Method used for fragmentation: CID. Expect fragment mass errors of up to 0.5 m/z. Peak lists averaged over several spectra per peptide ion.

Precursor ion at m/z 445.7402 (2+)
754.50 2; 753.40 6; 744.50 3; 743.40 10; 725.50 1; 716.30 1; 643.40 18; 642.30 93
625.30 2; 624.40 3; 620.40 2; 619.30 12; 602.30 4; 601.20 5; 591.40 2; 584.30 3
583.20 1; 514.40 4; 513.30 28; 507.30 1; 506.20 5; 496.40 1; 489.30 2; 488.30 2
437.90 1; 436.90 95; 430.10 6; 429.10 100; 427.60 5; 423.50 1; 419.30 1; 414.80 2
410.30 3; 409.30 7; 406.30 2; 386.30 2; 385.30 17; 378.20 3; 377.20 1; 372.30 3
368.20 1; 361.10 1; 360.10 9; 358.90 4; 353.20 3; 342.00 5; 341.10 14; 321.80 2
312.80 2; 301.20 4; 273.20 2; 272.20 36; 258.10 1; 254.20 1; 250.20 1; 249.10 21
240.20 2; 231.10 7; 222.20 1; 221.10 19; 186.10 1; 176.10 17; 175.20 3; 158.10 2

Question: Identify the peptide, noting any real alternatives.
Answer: FTEQLPR
P(correct): 99%

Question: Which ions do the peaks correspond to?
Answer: p-H2O²⁺ at 436.90 | y5 at 642.30 | y2 at 272.20 | y4 at 513.30 | b2 at 249.10 | a2 at 221.10 | y5+i at 643.40 | y3 at 385.30 | b5 at 619.30 | y6 at 743.40 | b3-H2O at 360.10 | b2-H2O at 231.10 | b4 at 506.20 | b5-H2O at 601.20 | y4+i at 514.40 | y6²⁺ at 372.30 | y5-H2O at 624.40 | y1 at 175.20 | b3 at 378.20 | y6+i at 744.50 | b5+i at 620.40 | y5²⁺ at 321.80 | y3+i at 386.30 | b3-H2O+i at 361.10 | b4+i at 507.30

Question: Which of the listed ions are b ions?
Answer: b2, b3, b4 and b5.

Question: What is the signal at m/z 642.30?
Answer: The m/z 642.30 peak is y5, meaning the last 5 residues (EQLPR), charge 1+.